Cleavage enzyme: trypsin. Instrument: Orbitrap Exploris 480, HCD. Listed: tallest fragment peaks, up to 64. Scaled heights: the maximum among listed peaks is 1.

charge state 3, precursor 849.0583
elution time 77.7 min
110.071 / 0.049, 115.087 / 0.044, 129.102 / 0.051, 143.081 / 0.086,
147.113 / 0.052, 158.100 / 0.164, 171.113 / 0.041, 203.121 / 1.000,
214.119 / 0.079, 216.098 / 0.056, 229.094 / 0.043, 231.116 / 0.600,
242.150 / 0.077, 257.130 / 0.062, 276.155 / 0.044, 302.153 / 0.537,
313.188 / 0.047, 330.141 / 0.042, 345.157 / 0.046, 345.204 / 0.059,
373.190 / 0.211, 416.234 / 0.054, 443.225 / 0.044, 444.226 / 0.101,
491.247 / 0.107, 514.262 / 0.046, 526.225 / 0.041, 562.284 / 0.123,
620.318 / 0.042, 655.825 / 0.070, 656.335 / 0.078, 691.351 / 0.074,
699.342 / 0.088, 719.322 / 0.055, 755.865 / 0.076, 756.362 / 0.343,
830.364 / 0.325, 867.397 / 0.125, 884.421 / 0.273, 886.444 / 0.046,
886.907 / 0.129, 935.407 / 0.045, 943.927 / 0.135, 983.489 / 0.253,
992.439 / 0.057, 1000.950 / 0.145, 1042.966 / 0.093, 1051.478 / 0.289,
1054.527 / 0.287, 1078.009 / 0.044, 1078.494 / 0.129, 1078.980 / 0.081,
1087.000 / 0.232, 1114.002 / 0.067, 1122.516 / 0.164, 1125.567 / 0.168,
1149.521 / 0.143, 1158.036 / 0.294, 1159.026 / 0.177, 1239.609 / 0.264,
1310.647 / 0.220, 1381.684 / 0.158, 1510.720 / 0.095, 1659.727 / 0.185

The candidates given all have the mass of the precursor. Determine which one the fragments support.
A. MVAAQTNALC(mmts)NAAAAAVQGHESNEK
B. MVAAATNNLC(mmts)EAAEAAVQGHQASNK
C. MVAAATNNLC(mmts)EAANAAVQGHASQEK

Option: C; peptide: MVAAATNNLC(mmts)EAANAAVQGHASQEK. Series b and y, matched ions: 9 for A, 23 for B and 32 for C.

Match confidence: 99%
Marked peaks:
m/z 110.071: imm. H
m/z 115.087: int(AA-CO)
m/z 129.102: y1-H2O
m/z 143.081: int(AA)
m/z 147.113: y1
m/z 171.113: int(VA)
m/z 203.121: a2
m/z 214.119: int(AAA)
m/z 216.098: int(TN)
m/z 229.094: int(NN)
m/z 231.116: b2
m/z 242.150: int(VAA)
m/z 276.155: y2
m/z 302.153: b3
m/z 313.188: int(VAAA)
m/z 330.141: int(TNN)
m/z 373.190: b4
m/z 416.234: a5
m/z 443.225: int(TNNL)
m/z 444.226: b5
m/z 491.247: y4
m/z 562.284: y5
m/z 655.825: y13²⁺
m/z 691.351: y14²⁺
m/z 699.342: y6
m/z 755.865: y15²⁺
m/z 756.362: y7
m/z 830.364: y16²⁺
m/z 867.397: y8-NH3
m/z 884.421: y8
m/z 886.444: b9
m/z 886.907: y17²⁺
m/z 935.407: y18-NH3²⁺
m/z 943.927: y18²⁺
m/z 983.489: y9
m/z 992.439: b20²⁺
m/z 1000.950: y19²⁺
m/z 1042.966: y20-NH3²⁺
m/z 1051.478: y20²⁺
m/z 1054.527: y10
m/z 1087.000: y21²⁺
m/z 1114.002: y22-NH3²⁺
m/z 1122.516: y22²⁺
m/z 1125.567: y11
m/z 1149.521: y23-NH3²⁺
m/z 1158.036: y23²⁺
m/z 1239.609: y12
m/z 1310.647: y13
m/z 1381.684: y14
m/z 1510.720: y15
m/z 1659.727: y16